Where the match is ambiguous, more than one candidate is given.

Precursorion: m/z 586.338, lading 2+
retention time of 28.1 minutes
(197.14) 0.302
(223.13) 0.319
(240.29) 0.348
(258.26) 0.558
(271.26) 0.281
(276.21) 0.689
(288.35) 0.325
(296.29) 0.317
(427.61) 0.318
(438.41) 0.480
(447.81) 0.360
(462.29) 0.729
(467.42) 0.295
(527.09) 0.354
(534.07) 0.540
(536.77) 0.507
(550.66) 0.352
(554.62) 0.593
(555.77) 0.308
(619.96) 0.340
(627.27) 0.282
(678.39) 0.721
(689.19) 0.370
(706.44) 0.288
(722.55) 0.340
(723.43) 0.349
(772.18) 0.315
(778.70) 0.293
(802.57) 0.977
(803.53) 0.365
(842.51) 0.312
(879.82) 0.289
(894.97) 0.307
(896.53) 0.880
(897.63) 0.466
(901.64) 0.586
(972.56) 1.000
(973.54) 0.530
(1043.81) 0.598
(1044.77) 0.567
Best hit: KAAVNLLGEEK (0.99)
Calculated monoisotopic mass: 1170.6608 Da; Matched intensity: 43%; Backbone bonds with an ion: 7 of 10; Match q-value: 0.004; Observed mass: 1170.661 Da; Residues the ladder does not order: N5-L6, G8-E9, E10-K11
Peak annotations: 276.21: y2 +EK, 462.29: y4 +GE, 288.35: y5(2+) +L, 802.57: y7 +NL, 901.64: y8 +V, 972.56: y9 +A, 1043.81: y10 +A, 271.26: b3 +KAA, 896.53: b9, 467.42: b5-NH3, 803.53: y7 13C, 897.63: b9 13C, 973.54: y9 13C

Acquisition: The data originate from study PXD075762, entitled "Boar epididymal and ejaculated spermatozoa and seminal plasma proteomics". The analysed material came from Sus scrofa domesticus. Experimental condition: strain: Pietrain; material: epididymal spermatozoa; health: mature fertile; fraction: gel band 16; extract: SDS extraction, SDS-PAGE in-gel tryptic digest. The protease used was trypsin. Instrument = LTQ Orbitrap Velos; fragmentation = CID. MS2 resolution: low (0.5 m/z tolerance).